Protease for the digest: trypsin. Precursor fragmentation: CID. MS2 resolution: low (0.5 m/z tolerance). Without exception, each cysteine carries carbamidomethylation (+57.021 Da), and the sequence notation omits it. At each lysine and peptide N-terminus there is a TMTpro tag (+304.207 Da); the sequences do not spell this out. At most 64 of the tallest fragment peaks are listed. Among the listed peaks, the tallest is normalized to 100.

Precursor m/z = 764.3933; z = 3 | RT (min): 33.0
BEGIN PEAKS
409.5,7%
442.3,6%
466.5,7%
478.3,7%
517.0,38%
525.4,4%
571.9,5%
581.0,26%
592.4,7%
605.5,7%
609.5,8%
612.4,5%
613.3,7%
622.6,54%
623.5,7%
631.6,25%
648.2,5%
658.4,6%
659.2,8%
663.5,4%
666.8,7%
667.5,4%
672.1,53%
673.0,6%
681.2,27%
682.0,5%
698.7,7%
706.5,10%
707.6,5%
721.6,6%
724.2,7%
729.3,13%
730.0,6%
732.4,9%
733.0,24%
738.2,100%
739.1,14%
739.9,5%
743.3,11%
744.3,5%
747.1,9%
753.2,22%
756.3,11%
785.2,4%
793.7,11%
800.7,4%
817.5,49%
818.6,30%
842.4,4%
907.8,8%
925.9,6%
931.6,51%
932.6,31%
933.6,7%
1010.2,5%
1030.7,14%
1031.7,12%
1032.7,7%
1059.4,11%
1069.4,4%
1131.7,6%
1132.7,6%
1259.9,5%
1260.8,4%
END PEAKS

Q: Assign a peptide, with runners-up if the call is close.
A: HYTGPGDQTVNPQNGFVR (99%)

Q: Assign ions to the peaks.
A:
b1: 442.3
y4: 478.3
b7++: 517.0
b8++: 581.0
y5: 592.4
b2: 605.5
b9-H2O++: 622.6
b9++: 631.6
b10-H2O++: 672.1
b10++: 681.2
b3: 706.5
b3 isotope: 707.6
b11++: 738.2
y14-H2O++: 756.3
y15++: 793.7
y7: 817.5
y7 isotope: 818.6
y8: 931.6
y8 isotope: 932.6
y9: 1030.7
b17++: 1059.4
y10: 1131.7
y11: 1259.9
y11 isotope: 1260.8

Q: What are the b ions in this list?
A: b1, b2, b3, b7, b8, b9, b10, b11 and b17.

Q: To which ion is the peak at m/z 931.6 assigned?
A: The peak at m/z 931.6 belongs to y8, i.e. the last 8 residues (NPQNGFVR), charge 1+.

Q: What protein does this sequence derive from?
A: Probable ATP-dependent RNA helicase DDX20 (DDX20, Q9UHI6), residues 615 to 632.

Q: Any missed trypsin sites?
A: Missed cleavages: none.